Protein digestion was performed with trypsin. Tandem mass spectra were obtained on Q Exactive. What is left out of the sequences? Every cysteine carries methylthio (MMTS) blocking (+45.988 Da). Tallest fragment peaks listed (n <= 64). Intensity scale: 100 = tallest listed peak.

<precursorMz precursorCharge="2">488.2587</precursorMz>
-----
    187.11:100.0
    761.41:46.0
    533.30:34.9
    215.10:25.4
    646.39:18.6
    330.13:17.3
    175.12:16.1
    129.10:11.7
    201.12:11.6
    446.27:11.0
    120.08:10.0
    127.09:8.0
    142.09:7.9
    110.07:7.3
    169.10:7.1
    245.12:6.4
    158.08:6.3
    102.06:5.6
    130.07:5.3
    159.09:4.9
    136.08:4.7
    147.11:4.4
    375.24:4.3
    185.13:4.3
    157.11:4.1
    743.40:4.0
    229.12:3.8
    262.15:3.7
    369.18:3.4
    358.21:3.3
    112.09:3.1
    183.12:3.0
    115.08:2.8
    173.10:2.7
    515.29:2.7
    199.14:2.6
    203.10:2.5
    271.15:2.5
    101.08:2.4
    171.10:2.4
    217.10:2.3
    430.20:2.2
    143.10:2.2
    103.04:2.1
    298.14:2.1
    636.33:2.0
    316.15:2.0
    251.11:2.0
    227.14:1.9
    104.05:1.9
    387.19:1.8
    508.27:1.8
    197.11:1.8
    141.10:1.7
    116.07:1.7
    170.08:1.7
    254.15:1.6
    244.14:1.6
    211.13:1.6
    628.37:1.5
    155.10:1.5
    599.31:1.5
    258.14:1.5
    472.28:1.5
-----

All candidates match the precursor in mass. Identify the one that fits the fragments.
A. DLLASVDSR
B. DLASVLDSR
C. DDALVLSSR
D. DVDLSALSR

The peptide is DVDLSALSR (D). A count of matched b and y ions gives 3 for A, 4 for B, 2 for C and 9 for D.

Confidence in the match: 99%
Matched peaks: immonium R-NH3 = 112.09; y1 = 175.12; a2 = 187.11; LS internal = 201.12; b2 = 215.10; DL internal = 229.12; y2-H2O = 244.14; y2 = 262.15; b3 = 330.13; y3-NH3 = 358.21; y3 = 375.24; DLSA internal = 387.19; y4 = 446.27; y5-H2O = 515.29; y5 = 533.30; y6-H2O = 628.37; y6 = 646.39; y7-H2O = 743.40; y7 = 761.41